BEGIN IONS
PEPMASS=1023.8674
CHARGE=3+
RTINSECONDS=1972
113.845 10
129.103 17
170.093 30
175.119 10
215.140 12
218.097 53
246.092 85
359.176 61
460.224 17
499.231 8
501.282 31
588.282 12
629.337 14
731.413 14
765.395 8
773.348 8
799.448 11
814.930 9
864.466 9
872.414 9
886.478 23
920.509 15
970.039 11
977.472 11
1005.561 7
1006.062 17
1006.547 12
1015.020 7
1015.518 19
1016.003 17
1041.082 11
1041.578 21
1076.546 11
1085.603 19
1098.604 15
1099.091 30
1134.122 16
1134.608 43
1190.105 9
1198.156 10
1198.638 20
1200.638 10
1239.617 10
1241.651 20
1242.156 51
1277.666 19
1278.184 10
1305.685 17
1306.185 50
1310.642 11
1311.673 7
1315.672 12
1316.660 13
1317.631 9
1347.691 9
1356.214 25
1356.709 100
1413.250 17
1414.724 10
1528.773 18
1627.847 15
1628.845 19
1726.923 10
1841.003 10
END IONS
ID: NMITGASQADAAVLVVNVDDAKSGIQPQTR
Est. probability: 99%
Alternatives: none
Molecular formula: C128H217N39O46S
Theoretical neutral mass: 3068.5561 Da
Explained intensity: 58%
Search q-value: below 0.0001
Observed mass: 3068.580 Da
Order taken from the database: N1-M2, G5-A6, A21-K22, G24-I25, P27-T29
Ions assigned:
175.119: y1 +R
501.282: y4 +PQT
629.337: y5 +Q
799.448: y7 +GI
886.478: y8 +S
1085.603: y10 +AK
1200.638: y11 +D
1315.672: y12 +D
1414.724: y13 +V
1528.773: y14 +N
1627.847: y15 +V
1726.923: y16 +V
920.509: y17(2+) +L
970.039: y18(2+) +V
1005.561: y19(2+) +A
1041.082: y20(2+) +A
1098.604: y21(2+) +D
1134.122: y22(2+) +A
1198.156: y23(2+) +Q
1241.651: y24(2+) +S
1305.685: y26(2+) +GA
1356.214: y27(2+) +T
246.092: b2 +NM
359.176: b3 +I
460.224: b4 +T
588.282: b6 +GA
1347.691: y27-17(2+)
499.231: b5-18
218.097: a2
215.140: int. IT
1041.578: y20(2+) isotope
1242.156: y24(2+) isotope
1306.185: y26(2+) isotope
1628.845: y15 isotope

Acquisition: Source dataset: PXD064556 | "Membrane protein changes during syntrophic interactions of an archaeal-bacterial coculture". Species in the dataset: Nitratidesulfovibrio vulgaris str. Hildenborough and Methanococcus maripaludis S2. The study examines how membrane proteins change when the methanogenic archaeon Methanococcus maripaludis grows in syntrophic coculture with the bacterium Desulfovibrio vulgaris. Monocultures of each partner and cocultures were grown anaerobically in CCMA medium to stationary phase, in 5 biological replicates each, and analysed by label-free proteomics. Peptides were produced with trypsin as the protease. Which instrument and fragmentation? Orbitrap Exploris 480 and HCD.